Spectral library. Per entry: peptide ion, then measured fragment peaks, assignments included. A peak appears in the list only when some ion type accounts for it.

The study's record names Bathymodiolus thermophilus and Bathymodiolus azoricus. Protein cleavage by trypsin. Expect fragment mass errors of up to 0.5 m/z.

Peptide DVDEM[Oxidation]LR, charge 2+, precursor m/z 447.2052
(175.06, 5) [y1]
(187.10, 36) [a2]
(215.12, 24) [b2]
(288.32, 6) [y2]
(330.40, 6) [b3]
(340.28, 4) [y5(2+)]
(435.36, 8) [y3]
(436.30, 3) [y3 13C]
(438.09, 25) [prec-H2O(2+)]
(564.30, 8) [y4]
(565.29, 2) [y4 13C]
(606.37, 3) [b5]
(661.32, 3) [y5-H2O]
(679.38, 100) [y5]
(680.34, 28) [y5 13C]
(719.26, 3) [b6]
Conf.: high